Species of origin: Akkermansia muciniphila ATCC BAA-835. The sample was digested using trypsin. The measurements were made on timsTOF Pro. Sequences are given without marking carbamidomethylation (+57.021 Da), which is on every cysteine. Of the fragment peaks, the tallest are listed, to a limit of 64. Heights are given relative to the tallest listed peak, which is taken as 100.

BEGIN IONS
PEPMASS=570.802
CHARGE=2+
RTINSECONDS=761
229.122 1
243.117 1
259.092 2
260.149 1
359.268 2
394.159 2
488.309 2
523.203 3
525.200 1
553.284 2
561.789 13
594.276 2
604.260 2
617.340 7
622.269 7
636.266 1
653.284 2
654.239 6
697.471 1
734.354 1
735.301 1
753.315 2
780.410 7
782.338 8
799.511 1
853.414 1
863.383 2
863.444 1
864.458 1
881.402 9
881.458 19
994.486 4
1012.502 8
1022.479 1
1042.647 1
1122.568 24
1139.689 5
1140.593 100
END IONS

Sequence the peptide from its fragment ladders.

The precursor is at m/z 570.802, its charge is 2+, and its neutral mass is 1139.589 Da.

With water plus a proton (19.018) as the starting point, the y ladder from the C-terminus reads:
y(n) 359.268: +340.250 = a gap (residues unknown)
y(n) 488.309: +129.041 = E
y(n) 617.340: +129.031 = E
y(n) 780.410: +163.070 = Y
y(n) 881.458: +101.048 = T
y(n) 1012.502: +131.044 = M
Step from the last y ion to MH+: 128.09 = K

Here is the b series, read from the N-terminus and starting from a proton (1.007):
b(n) 653.284: +652.277 = a gap (residues unknown)
b(n) 782.338: +129.054 = E
b(n) 881.402: +99.064 = V
b(n) 994.486: +113.084 = L/I
Gap from the last b ion to MH+ - H2O: 128.10 = K

KMTYEEVLK matches; calculated mass 1139.590 Da. Caveat: nothing in these steps tells L from I.

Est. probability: 99%
Peak identities: b2-NH3 at 243.117 | y3 at 359.268 | int(TYE) at 394.159 | y4 at 488.309 | int(TYEE) at 523.203 | int(MTYE) at 525.200 | p-H2O 2+ at 561.789 | y5 at 617.340 | b5-NH3 at 636.266 | b5 at 653.284 | y6 at 780.410 | b6 at 782.338 | a7 at 853.414 | b7-H2O at 863.383 | y7-H2O at 863.444 | b7 at 881.402 | y7 at 881.458 | b8 at 994.486 | y8 at 1012.502 | p at 1140.593